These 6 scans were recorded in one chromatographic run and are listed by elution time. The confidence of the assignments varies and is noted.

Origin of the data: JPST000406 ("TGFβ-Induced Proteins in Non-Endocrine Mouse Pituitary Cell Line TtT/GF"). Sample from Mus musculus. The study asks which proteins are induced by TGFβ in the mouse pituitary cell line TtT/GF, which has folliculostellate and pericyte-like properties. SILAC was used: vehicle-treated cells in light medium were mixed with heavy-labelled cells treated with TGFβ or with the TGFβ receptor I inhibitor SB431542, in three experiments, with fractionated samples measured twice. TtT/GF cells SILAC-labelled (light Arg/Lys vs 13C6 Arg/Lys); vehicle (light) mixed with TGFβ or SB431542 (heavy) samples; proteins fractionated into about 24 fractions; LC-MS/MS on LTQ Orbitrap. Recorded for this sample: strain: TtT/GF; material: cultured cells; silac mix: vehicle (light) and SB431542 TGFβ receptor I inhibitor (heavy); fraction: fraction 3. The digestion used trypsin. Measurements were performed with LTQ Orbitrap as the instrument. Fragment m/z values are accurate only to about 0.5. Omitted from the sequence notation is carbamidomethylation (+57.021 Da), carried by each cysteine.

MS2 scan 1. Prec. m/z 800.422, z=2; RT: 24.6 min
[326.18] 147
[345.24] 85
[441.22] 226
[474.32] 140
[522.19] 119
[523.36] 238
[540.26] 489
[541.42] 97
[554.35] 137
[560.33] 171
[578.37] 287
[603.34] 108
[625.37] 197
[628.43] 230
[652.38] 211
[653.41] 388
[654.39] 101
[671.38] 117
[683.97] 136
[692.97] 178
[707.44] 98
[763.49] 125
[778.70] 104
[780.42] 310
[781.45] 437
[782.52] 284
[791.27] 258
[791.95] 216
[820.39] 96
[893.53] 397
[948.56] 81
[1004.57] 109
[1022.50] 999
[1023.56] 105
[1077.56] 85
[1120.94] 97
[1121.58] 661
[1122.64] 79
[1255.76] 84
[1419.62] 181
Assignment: TNEK(+6)VELQELNDR(+6) - 0.99
Matched intensity: 60%
Fragment ions: 1022.50 [y8], 1121.58 [y9], 893.53 [y7], 780.42 [y6], 578.37 [b5], 791.27 [precursor-H2O^2+], 523.36 [y4], 628.43 [y10^2+], 652.38 [y5], 1419.62 [b12], 692.97 [y11^2+], 560.33 [b5-H2O], 683.97 [y11-H2O^2+], 763.49 [y6-NH3], 1004.57 [y8-H2O], 1023.56 [y8 isotope], 707.44 [b6], 820.39 [b7], 345.24 [b3], 1077.56 [b9], 1255.76 [y10], 948.56 [b8], 1122.64 [y9 isotope]

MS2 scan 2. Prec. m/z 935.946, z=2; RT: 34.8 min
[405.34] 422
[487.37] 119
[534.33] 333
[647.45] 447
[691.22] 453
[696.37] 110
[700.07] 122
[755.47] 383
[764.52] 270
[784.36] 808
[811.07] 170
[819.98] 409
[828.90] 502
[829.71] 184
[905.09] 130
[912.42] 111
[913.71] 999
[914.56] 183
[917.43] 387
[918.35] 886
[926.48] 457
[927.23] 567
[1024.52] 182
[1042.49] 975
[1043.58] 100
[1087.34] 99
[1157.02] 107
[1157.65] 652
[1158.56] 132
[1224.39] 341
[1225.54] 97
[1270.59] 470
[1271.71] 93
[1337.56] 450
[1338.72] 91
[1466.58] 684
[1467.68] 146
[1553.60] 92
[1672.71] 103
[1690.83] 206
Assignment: TIEEQLDEEHLESHR(+6) - 0.99
Matched intensity: 72%
Protein's organism: Mus musculus
Fragment ions: 913.71 [y7], 1042.49 [y8], 784.36 [y6], 1466.58 [b12], 1157.65 [y9], 927.23 [precursor-H2O^2+], 828.90 [y13^2+], 1270.59 [y10], 1337.56 [b11], 647.45 [y5], 405.34 [y3], 1224.39 [b10], 534.33 [y4], 764.52 [y12^2+], 1690.83 [b14], 914.56 [y7 isotope], 1024.52 [y8-H2O], 1467.68 [b12 isotope], 1158.56 [y9 isotope], 700.07 [y11^2+], 696.37 [b6-H2O], 1672.71 [b14-H2O], 1043.58 [y8 isotope], 1087.34 [b9], 1225.54 [b10 isotope], 1271.71 [y10 isotope], 1553.60 [b13], 1338.72 [b11 isotope]

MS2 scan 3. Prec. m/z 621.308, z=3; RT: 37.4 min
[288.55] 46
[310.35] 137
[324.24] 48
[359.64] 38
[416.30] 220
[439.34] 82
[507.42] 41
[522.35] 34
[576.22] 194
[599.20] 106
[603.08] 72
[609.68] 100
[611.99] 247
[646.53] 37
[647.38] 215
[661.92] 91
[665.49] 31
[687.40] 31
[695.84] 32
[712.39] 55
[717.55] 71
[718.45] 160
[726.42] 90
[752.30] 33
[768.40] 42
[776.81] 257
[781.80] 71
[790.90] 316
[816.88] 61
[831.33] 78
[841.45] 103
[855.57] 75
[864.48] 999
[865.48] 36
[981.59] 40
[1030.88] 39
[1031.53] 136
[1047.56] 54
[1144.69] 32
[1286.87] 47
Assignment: K(+6)FEEFQTDLAAHEER(+6) - 0.99
Matched intensity: 78%
Protein's organism: Mus musculus
Fragment ions: 864.48 [y14^2+], 790.90 [y13^2+], 776.81 [b13^2+], 416.30 [y7^2+], 647.38 [y5], 576.22 [y4], 718.45 [y6], 310.35 [y2], 1031.53 [b8], 841.45 [b14^2+], 661.92 [y11^2+], 726.42 [y12^2+], 439.34 [y3], 831.33 [y7], 855.57 [y14-H2O^2+], 717.55 [y12-H2O^2+], 712.39 [b12^2+], 1047.56 [y9], 324.24 [y5^2+], 1286.87 [b11], 507.42 [b8-H2O^2+], 359.64 [y6^2+], 522.35 [b4-H2O], 1144.69 [b9], 687.40 [b5]

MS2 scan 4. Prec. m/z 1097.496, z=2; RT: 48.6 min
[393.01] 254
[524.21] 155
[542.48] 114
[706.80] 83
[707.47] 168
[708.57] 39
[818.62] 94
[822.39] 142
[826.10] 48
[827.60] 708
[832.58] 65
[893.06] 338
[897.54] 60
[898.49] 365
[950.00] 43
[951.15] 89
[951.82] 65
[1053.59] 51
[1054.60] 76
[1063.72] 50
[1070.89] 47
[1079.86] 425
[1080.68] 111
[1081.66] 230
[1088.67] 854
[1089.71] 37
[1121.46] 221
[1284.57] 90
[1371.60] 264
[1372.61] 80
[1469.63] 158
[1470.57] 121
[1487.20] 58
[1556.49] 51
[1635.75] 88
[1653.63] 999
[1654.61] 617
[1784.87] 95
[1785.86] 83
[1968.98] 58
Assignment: QPAIMPGQSYGLEDGSCSYK(+6) - 0.99
Matched intensity: 74%
Protein's organism: Mus musculus
Fragment ions: 1653.63 [y15], 1088.67 [precursor-H2O^2+], 827.60 [y15^2+], 1654.61 [y15 isotope], 893.06 [y16^2+], 1371.60 [y12], 393.01 [b4-NH3], 1121.46 [y10], 707.47 [y6], 1469.63 [b14-H2O], 524.21 [b5-NH3], 822.39 [y7], 1470.57 [b14-H2O isotope], 1784.87 [y16], 818.62 [y15-H2O^2+], 1284.57 [y11], 951.15 [y8], 1635.75 [y15-H2O], 1785.86 [y16 isotope], 1968.98 [y18], 1556.49 [y14], 708.57 [y6 isotope]

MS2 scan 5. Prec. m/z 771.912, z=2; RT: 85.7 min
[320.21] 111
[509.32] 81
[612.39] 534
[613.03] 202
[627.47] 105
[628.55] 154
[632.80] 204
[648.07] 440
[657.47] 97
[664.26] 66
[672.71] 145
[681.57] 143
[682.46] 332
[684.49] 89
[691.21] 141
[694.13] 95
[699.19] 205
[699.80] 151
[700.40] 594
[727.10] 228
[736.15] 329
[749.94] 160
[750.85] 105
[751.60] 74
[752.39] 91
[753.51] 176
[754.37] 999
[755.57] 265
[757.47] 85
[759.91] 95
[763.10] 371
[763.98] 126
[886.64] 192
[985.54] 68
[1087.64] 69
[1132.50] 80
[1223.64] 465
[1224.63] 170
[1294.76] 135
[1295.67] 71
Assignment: TFAPEEISAMVLTK(+6) - 0.40
Fragment ions: 612.39 [y11^2+], 1223.64 [y11], 648.07 [y12^2+], 763.10 [precursor-H2O^2+], 1224.63 [y11 isotope], 1294.76 [y12], 320.21 [b3], 657.47 [b6-H2O], 1295.67 [y12 isotope]

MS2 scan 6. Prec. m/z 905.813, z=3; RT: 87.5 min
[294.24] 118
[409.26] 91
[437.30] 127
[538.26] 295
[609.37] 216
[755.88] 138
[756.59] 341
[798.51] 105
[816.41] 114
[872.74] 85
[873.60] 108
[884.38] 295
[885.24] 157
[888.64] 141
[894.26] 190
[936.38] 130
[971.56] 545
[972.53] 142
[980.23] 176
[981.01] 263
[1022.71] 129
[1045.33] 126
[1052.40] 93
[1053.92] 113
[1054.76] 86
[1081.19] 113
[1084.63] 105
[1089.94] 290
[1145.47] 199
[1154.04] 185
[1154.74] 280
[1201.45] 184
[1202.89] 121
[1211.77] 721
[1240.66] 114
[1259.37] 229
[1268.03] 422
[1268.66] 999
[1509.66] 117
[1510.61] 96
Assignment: TK(+6)PPLEPGTVLYEAELSQFAEDIR(+6) - 0.90
Matched intensity: 64%
Protein's organism: Mus musculus
Fragment ions: 1211.77 [b22^2+], 971.56 [y8], 1268.03 [b23^2+], 756.59 [y6], 538.26 [y4], 884.38 [y7], 1089.94 [b20^2+], 981.01 [b18^2+], 1259.37 [b23-H2O^2+], 609.37 [y5], 1145.47 [b21-H2O^2+ or b21-NH3^2+], 1154.04 [b21^2+], 885.24 [y7 isotope], 972.53 [y8 isotope], 1022.71 [y18^2+], 1045.33 [b19-H2O^2+], 1202.89 [b22-H2O^2+], 294.24 [y2], 1240.66 [y22^2+], 816.41 [b15^2+], 1053.92 [b19^2+], 798.51 [a8], 1084.63 [y9], 409.26 [y3]